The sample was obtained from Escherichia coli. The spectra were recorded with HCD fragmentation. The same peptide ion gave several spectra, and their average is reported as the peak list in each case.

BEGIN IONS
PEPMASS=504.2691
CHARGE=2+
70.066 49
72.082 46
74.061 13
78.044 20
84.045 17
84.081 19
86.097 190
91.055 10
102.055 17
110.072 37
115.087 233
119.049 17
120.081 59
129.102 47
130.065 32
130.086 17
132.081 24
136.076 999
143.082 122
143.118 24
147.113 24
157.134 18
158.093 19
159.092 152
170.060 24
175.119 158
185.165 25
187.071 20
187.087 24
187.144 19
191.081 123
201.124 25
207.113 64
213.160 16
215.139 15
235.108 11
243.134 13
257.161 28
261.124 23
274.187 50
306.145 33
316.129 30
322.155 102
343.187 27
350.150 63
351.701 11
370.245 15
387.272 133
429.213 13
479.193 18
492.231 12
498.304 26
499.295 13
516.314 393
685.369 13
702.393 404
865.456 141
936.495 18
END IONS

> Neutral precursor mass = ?
Take the m/z, subtract 1.00728, multiply what remains by 2, and you get 1006.524 Da.

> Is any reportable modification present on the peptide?
None to report.

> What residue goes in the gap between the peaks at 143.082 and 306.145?
Gap of 163.063 observed, consistent with residue mass 163.063 for tyrosine (Y).

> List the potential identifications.
AAYWELVR
Confidence in the match: 99%
Next best: n/a

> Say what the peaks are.
y1 +R 175.119
y2 +V 274.187
y3 +L 387.272
y4 +E 516.314
y5 +W 702.393
y5 2+ 351.701
y6 +Y 865.456
y7 +A 936.495
b2 +AA 143.082
b3 +Y 306.145
y1-NH3 158.093
y2-NH3 257.161
y3-NH3 370.245
y4-H2O 498.304
y5-NH3 685.369
y5-NH3 2+ 343.187
a2 115.087
int LV-CO 185.165
int AY-CO 207.113
int LV 213.160
int EL-CO 215.139
int AY 235.108
int EL 243.134
int WE 316.129
int YW-CO 322.155
int YW 350.150
int WEL 429.213
int YWE 479.193
imm. V 72.082
imm. E-H2O 84.045
imm. L/I 86.097
imm. E 102.055
imm. Y 136.076
imm. W 159.092

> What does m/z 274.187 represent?
The peak at m/z 274.187 is y2: the last 2 residues (VR), charge 1+.

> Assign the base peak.
The ion imm. Y accounts for m/z 136.076: the immonium ion of tyrosine.

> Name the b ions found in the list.
b2 and b3.